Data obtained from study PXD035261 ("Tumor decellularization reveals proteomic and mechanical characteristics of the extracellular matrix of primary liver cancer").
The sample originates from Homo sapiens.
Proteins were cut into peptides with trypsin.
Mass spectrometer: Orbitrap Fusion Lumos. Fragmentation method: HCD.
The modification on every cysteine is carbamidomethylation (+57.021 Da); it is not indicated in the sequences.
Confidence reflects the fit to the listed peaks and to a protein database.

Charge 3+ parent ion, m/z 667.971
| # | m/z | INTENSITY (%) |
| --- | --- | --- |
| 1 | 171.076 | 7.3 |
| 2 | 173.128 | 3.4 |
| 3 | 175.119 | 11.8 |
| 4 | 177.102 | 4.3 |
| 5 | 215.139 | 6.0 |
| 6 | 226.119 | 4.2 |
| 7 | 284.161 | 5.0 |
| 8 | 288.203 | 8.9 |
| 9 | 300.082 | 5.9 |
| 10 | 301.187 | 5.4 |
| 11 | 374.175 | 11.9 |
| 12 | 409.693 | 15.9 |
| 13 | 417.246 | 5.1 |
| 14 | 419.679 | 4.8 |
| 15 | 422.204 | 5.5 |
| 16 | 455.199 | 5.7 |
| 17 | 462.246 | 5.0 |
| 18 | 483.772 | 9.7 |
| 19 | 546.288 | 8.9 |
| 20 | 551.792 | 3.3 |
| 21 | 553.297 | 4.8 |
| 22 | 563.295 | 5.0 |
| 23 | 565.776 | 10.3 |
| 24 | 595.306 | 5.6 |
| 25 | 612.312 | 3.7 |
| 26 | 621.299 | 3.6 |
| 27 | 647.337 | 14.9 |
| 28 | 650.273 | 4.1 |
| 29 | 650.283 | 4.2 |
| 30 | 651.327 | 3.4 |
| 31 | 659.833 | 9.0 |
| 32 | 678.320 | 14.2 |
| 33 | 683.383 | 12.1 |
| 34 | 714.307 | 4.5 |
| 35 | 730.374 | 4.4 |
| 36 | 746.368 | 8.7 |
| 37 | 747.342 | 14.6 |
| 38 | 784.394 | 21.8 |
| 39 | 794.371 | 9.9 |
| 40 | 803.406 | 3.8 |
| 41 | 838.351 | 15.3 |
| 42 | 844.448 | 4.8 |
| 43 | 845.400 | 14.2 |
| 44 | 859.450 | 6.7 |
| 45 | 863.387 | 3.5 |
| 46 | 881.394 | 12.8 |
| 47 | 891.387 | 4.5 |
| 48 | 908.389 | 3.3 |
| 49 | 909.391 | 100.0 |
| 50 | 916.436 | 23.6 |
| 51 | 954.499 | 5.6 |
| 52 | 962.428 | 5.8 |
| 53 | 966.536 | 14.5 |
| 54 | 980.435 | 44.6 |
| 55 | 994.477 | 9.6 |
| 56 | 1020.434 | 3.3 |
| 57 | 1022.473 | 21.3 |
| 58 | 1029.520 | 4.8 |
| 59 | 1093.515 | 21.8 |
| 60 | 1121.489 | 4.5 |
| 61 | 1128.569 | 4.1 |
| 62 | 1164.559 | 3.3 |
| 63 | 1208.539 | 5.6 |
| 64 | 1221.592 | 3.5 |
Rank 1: RGTFTDCALAN(+0.98)M(+15.99)TEQ(+0.98)IR
How sure: medium
Peak identities:
y1: 175.119
y2: 288.203
y3: 417.246
b7^2: 419.679
b8^2: 455.199
b4: 462.246
y4: 546.288
b5: 563.295
y5: 647.337
b6: 678.320
y6-CH4SO: 730.374
y6: 794.371
b7: 838.351
y7-CH4SO: 845.400
a8: 881.394
b8: 909.391
y8-CH4SO: 916.436
y8-H2O: 962.428
y8: 980.435
a9: 994.477
b9: 1022.473
y9-CH4SO: 1029.520
b10: 1093.515
y10: 1164.559
b11: 1208.539